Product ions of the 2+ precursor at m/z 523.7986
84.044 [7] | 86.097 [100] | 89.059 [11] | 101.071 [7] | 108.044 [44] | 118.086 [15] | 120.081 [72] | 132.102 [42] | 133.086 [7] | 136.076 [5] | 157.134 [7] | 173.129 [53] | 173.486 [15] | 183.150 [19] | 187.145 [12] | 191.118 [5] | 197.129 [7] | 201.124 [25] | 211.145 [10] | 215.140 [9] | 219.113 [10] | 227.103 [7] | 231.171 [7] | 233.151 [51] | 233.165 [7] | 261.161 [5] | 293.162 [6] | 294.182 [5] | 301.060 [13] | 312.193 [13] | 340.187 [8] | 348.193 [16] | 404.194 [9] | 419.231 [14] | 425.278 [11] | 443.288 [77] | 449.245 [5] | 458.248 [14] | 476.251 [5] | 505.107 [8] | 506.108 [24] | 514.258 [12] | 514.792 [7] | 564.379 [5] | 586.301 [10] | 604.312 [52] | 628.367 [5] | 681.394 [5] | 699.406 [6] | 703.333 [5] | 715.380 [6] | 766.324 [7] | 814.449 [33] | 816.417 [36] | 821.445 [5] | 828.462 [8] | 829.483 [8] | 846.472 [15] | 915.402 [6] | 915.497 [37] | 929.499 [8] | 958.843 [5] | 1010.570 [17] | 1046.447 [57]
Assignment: SLFAGQPLTI (confidence 0.99)
PTMs: none; Formula: C49H79N11O14; Calculated mass: 1045.5808 Da; Error: +1.8 ppm; Bond coverage: 7 of 9; Protein: Sodium bicarbonate cotransporter 3 (SLC4A7, Q9Y6M7); Protein's organism: Homo sapiens; Residues whose order the peaks leave open: S1-L2, P7-L8
Assigned peaks: {"132.102": "y1", "233.151": "y2", "443.288": "y4", "628.367": "y6", "699.406": "y7", "846.472": "y8", "201.124": "b2", "348.193": "b3", "419.231": "b4", "476.251": "b5", "604.312": "b6", "814.449": "b8", "915.497": "b9", "215.140": "y2-H2O", "425.278": "y4-H2O", "681.394": "y7-H2O", "828.462": "y8-H2O", "586.301": "b6-H2O", "173.129": "a2", "514.792": "parent-H2O^2", "183.150": "internal PL-CO", "191.118": "internal FA-CO", "211.145": "internal PL", "219.113": "internal FA", "233.165": "internal LF-CO", "261.161": "internal LF", "294.182": "internal PLT-H2O", "312.193": "internal PLT", "404.194": "internal FAGQ", "84.044": "immonium Q-NH3", "86.097": "immonium L/I", "101.071": "immonium Q", "120.081": "immonium F"}

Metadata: Organism(s): Homo sapiens. Conditions of this sample: run type: fraction series; strain: SK-N-MC expressing HLA-A*02:01; material: cells; health: Ewing sarcoma; treatment: untreated; extract: HLA class I peptides (bb7.2 immunoprecipitation); fraction: 1. These peptides were analyzed without prior protease digestion. The instrument was Orbitrap Fusion.